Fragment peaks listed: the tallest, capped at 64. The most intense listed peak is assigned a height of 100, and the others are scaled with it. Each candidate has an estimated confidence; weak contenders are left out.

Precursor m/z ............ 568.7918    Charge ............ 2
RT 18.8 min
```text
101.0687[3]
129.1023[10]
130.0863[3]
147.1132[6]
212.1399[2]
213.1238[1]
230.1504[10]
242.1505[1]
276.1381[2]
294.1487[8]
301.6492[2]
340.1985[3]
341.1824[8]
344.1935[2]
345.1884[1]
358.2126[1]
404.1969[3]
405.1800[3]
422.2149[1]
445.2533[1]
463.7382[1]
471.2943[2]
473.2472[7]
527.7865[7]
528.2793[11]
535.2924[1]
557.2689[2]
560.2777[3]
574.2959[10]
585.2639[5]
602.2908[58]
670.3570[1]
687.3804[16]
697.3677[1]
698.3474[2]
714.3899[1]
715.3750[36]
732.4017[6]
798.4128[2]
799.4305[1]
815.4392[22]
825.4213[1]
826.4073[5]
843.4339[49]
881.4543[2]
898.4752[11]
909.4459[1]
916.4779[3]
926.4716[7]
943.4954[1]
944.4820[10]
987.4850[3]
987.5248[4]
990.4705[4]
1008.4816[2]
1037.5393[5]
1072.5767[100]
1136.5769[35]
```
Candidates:
1. RTSQEIQM(ox)K	weak
2. RTSQELQM(ox)K	weak
I/L variants: identical fragment masses.
Observed mass: 1135.569 Da
What each peak is under the best match:
ion	m/z
y1-H2O	129.1023
y1-NH3	130.0863
y1	147.1132
y2-CH4SO	230.1504
y2-H2O	276.1381
y2	294.1487
b5^2	301.6492
b3	345.1884
y3-H2O	404.1969
y3-NH3	405.1800
a4	445.2533
y4-CH4SO	471.2943
b4	473.2472
y4	535.2924
precursor-NH3^2	560.2777
a5	574.2959
b5-NH3	585.2639
b5	602.2908
a6	687.3804
b6-H2O	697.3677
b6-NH3	698.3474
b6	715.3750
a7	815.4392
b7-H2O	825.4213
b7-NH3	826.4073
b7	843.4339
y8-CH4SO	916.4779
b8-CH4SO	926.4716
b8	990.4705
precursor	1136.5769

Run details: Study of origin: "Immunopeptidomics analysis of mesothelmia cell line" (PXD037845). The biological source of the sample is Homo sapiens. No protease was used to prepare these peptides. Measurements were performed with Orbitrap Fusion as the instrument.